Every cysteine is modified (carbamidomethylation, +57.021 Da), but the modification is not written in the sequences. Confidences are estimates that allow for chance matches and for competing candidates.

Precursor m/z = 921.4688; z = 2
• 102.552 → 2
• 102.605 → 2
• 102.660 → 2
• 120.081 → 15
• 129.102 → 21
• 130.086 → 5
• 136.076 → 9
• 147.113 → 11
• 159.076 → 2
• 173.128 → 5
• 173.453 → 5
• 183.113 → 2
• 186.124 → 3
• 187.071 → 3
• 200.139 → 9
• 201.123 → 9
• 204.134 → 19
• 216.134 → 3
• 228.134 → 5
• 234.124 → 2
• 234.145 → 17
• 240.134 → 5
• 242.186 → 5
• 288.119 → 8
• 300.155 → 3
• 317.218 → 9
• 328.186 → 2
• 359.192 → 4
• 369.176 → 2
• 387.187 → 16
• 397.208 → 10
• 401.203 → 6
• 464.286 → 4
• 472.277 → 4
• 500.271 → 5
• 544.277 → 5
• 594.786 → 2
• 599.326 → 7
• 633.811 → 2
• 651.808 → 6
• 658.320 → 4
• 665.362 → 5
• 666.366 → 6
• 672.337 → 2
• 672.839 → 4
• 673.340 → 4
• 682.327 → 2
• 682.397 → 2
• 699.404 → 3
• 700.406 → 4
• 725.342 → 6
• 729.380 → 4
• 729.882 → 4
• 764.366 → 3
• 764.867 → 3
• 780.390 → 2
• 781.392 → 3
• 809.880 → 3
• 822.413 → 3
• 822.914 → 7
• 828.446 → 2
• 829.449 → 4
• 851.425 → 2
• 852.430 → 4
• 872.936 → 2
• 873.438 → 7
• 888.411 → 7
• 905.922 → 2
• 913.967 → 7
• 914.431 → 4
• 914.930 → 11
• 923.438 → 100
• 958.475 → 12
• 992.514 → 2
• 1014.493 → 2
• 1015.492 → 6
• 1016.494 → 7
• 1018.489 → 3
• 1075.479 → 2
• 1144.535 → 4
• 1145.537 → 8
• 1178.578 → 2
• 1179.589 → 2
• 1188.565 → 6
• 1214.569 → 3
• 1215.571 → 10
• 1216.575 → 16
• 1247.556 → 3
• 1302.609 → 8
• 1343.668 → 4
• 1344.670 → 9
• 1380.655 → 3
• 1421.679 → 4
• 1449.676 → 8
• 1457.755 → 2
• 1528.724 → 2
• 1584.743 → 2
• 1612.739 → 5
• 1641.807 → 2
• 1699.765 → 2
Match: VTGEIKAEYADSNFLGK
Assignment confidence: confident
PTMs: none | Calculated mass: 1840.9207 Da | Explained intensity: 30% | Backbone bonds with an ion: 13 of 16 | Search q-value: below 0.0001 | From protein: Porin (SMUL_3013, A0AA86DZD5) | Organism: Sulfurospirillum multivorans | Measured neutral mass: 1840.923 Da | Order not shown by the fragments: V1-T2, G3-E4, S12-N13
Fragment ions:
120.081	immonium F
129.102	y1-18
130.086	y1-17
136.076	immonium Y
147.113	y1
173.128	a2
183.113	b2-18
186.124	y2-18
201.123	b2
204.134	y2
240.134	b3-18
288.119	internal-TGE
300.155	internal-GEI
317.218	y3
359.192	a4
369.176	b4-18
387.187	b4
401.203	internal-TGEI
464.286	y4
472.277	a5
500.271	b5
665.362	y6
699.404	b7
780.390	y7
828.446	b8
851.425	y8
1014.493	y9
1214.569	y11
1641.807	y15

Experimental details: The study's record names Sulfurospirillum multivorans and Sulfurospirillum cavolei NBRC 109482. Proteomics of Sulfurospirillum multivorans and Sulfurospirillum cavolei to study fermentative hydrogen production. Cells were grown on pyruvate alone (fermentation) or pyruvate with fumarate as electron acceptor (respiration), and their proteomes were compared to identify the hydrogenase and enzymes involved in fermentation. Experimental condition: material: cells; extract: crude extract, short SDS gel cleanup. The digest was prepared with trypsin. Spectra from Orbitrap Fusion, fragmentation method HCD.